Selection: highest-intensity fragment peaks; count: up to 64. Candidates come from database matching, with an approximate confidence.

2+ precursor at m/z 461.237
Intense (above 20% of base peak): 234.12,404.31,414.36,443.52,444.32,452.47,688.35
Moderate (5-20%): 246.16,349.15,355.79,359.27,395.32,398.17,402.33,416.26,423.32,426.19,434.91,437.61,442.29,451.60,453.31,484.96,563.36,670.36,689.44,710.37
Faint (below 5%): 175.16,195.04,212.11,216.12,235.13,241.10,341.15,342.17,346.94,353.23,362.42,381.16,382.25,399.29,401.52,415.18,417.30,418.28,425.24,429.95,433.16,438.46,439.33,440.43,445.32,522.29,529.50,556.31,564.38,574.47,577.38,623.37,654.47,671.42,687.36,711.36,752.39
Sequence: NPFTLDSK
Match confidence: secure, 98%
Elemental formula: C41H64N10O14
Calculated mass: 920.4603 Da
Precursor neutral mass: 920.459 Da
Matched peaks: b2-NH3+ at 195.04 | b2+ at 212.11 | y2-H2O+ at 216.12 | y2+ at 234.12 | b3-H2O+ at 341.15 | b3-NH3+ at 342.17 | y3+ at 349.15 | y6++ at 355.79 | b3+ at 359.27 | y7++ at 404.31 | b4-H2O+ at 442.29 | precursor-H2O++ at 452.47 | b5-NH3+ at 556.31 | y5+ at 563.36 | y5+ isotope at 564.38 | b6-H2O+ at 670.36 | b6+ at 688.35 | b6+ isotope at 689.44 | y6+ at 710.37 | y6+ isotope at 711.36

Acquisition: The sample was sourced from Clostridioides difficile 050-P50-2011. Conditions of this sample: material: cells (cytoplasmic proteome); genotype: wild type; treatment: high iron; dose: 15 µM iron; time: exponential growth phase; medium: Clostridium difficile minimal medium (CDMM). The sample was digested using trypsin. For these measurements the instrument was LTQ Orbitrap Elite and fragmentation was done by CID. The fragment scans are low resolution (about ±0.5 m/z).